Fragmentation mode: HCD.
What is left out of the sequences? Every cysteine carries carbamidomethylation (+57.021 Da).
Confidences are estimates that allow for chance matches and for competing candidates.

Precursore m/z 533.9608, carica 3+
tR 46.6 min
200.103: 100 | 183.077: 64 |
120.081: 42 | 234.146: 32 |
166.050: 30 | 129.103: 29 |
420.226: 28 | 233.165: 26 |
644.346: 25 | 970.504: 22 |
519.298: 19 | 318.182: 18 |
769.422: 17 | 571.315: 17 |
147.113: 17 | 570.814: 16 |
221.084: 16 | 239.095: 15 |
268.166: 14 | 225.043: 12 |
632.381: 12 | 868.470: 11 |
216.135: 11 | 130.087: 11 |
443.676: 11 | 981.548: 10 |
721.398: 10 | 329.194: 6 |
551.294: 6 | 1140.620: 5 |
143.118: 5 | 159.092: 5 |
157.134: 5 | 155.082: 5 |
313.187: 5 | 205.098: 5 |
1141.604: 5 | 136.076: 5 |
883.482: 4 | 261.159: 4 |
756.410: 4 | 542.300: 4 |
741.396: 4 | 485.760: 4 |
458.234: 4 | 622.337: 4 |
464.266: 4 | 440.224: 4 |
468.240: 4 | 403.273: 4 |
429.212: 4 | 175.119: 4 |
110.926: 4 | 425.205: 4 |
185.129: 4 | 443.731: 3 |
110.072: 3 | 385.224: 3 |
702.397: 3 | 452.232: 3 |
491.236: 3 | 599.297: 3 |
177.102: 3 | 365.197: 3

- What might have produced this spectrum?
  AQIFGLSNHLVWSK [99%]

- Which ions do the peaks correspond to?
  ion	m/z
y1	147.113
y2	234.146
y3	420.226
y4	519.298
y5	632.381
y6++	385.224
y7	883.482
y8	970.504
y8++	485.760
y9++	542.300
y10	1140.620
y10++	570.814
y11++	644.346
b2	200.103
b3	313.187
y1-H2O	129.103
y1-NH3	130.087
y2-H2O	216.135
y13-NH3++	756.410
b2-NH3	183.077
internal FG-CO	177.102
internal FG	205.098
internal IF-CO	233.165
internal IF	261.159
internal IFG	318.182
internal NHL	365.197
internal NHLV	464.266
Imm-H	110.072
Imm-F	120.081
Imm-W	159.092
y10++ M+1	571.315

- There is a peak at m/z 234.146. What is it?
  m/z 234.146 is assigned as y2, that is, the last 2 residues (SK), charge 1+.